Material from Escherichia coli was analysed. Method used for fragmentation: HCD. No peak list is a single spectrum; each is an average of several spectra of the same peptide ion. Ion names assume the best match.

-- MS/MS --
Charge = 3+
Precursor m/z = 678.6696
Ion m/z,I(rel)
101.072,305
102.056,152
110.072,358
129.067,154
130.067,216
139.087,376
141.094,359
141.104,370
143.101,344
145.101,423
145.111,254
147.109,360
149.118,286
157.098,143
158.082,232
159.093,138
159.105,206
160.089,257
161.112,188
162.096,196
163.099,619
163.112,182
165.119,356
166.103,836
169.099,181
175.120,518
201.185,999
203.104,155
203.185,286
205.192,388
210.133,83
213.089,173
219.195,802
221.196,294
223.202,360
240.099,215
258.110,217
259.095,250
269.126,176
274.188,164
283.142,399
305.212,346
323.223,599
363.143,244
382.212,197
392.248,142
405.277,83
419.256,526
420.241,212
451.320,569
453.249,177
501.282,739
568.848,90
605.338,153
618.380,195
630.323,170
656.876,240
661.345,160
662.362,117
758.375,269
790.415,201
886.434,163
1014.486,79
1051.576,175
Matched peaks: 101.072 [imm(Q)], 102.056 [imm(E)], 159.093 [imm(W)], 159.105 [y3++], 175.120 [y1], 305.212 [tag ion], 419.256 [b1], 501.282 [y5], 605.338 [b2], 630.323 [y6], 662.362 [b3], 758.375 [y7], 790.415 [b4], 886.434 [y8], 1014.486 [y9]
Candidate: [iTRAQ8plex]-NWGQTEQQQEPSAAR
Confidence in the match: 0.99
Not ruled out: nothing close
Modified residues: an iTRAQ 8-plex tag on the N-terminus; Molecular formula: C78[13C]7H132N27[15N]O30; Theoretical neutral mass: 2032.9869 Da; Share of listed intensity explained: 22%; Cleavages seen: 11 of 14; Species: Escherichia coli; Stretches of unproven order: T5-E6, P11-S12